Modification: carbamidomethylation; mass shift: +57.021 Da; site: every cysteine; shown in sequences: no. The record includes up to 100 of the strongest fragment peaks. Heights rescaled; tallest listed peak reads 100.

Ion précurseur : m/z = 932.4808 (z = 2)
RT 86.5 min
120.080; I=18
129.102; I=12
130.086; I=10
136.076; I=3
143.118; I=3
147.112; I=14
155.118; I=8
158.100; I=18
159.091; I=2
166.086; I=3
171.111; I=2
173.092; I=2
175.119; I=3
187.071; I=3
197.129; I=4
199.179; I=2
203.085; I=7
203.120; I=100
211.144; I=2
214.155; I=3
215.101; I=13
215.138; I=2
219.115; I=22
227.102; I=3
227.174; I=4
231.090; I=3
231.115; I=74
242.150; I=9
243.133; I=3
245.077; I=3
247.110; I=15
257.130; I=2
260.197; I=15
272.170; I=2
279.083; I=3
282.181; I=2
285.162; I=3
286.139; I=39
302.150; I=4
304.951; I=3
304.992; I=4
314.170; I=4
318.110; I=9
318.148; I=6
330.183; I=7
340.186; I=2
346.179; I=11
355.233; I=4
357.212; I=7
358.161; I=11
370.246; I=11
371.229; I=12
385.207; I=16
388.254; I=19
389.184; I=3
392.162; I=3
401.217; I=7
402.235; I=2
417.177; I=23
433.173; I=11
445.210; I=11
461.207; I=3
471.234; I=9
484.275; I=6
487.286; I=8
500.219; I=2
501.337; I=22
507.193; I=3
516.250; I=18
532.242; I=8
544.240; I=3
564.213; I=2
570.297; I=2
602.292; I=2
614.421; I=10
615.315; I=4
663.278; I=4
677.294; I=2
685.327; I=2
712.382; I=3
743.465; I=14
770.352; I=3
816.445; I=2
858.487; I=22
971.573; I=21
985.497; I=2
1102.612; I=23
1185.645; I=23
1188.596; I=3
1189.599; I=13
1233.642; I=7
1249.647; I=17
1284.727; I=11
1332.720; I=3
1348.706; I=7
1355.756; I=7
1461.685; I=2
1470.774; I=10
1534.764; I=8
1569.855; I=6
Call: MVVDAVM[+15.9949]MLDELLQLK
Match confidence: secure, 98%
Alternative assignments: none
Monoisotopic mass: 1862.9556 Da; Error: -4.6 ppm; Intensity explained: 71%; Bonds covered: 14 of 15; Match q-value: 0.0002; Measured neutral mass: 1862.947 Da
Labelled peaks: y(1) at 147.11 | y(2) at 260.20 | y(3) at 388.25 | y(4) at 501.34 | y(5) at 614.42 | y(6) at 743.47 | y(7) at 858.49 | y(8) at 971.57 | y(9) at 1102.61 | y(10) at 1249.65 | y(11) at 1348.71 | b(2) at 231.12 | b(3) at 330.18 | b(4) at 445.21 | b(5) at 516.25 | b(6) at 615.32 | y(1)-H2O at 129.10 | y(1)-NH3 at 130.09 | y(3)-H2O at 370.25 | y(3)-NH3 at 371.23 | y(10)-CH4SO at 1185.65 | y(12)-CH4SO at 1355.76 | y(13)-CH4SO at 1470.77 | y(14)-CH4SO at 1569.86 | a(2) at 203.12 | int(AV-CO) at 143.12 | int(AV) at 171.11 | int(DA) at 187.07 | int(LL-CO) at 199.18 | int(LQ-CO) at 214.16 | int(VD) at 215.10 | int(EL-CO) at 215.14 | int(VM[+15.9949]-CO) at 219.12 | int(LL) at 227.17 | int(LQ) at 242.15 | int(EL) at 243.13 | int(DE) at 245.08 | int(VM[+15.9949]) at 247.11 | int(M[+15.9949]M) at 279.08 | int(VDA) at 286.14 | int(VVD) at 314.17 | int(AVM[+15.9949]) at 318.15 | int(LLQ) at 355.23 | int(LDE) at 358.16 | int(VVDA) at 385.21 | int(DAVM[+15.9949]) at 433.17 | int(ELLQ) at 484.28 | int(M[+15.9949]MLD) at 507.19

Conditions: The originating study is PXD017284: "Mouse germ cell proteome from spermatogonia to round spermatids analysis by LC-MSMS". The sample is from Mus musculus. The sample: material: male germ cells; fraction: fraction 4. Protein digestion was performed with trypsin. Fragmentation was carried out by HCD, with Q Exactive HF as the instrument.